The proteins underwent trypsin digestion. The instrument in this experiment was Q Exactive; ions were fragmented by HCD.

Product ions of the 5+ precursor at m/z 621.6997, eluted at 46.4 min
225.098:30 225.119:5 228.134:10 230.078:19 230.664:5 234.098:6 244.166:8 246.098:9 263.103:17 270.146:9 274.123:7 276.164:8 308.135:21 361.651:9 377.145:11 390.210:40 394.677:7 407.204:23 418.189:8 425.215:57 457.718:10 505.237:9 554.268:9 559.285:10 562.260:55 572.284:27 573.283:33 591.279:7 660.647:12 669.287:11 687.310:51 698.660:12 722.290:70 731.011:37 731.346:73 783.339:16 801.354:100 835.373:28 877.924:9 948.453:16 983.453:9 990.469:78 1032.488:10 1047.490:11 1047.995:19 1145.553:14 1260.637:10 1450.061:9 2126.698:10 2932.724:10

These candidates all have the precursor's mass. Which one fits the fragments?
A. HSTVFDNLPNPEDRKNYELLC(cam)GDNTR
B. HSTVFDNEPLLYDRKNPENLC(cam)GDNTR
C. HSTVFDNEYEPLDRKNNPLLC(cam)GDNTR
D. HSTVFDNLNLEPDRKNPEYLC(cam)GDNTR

It is A, HSTVFDNLPNPEDRKNYELLC(cam)GDNTR. The counts of b and y ions that match are 20 for A, 13 for B, 14 for C and 15 for D.

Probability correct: 99%
Interpreted peaks: 225.098 b2, 228.134 internal NL, 230.078 internal DN, 263.103 internal FD, 274.123 internal LC(cam), 276.164 y2, 308.135 b3-H2O, 361.651 y6²⁺, 377.145 internal FDN, 390.210 y3, 407.204 b4-H2O, 418.189 y7²⁺, 425.215 b4, 457.718 b8²⁺, 505.237 y4, 554.268 b5-H2O, 562.260 y5, 572.284 b5, 660.647 y16³⁺, 687.310 b6, 698.660 y17³⁺, 722.290 y6, 731.011 y18³⁺, 731.346 y18³⁺ isotope, 783.339 b7-H2O, 801.354 b7, 835.373 y7, 948.453 y8, 990.469 y16²⁺, 1047.490 y17²⁺, 1047.995 y17²⁺ isotope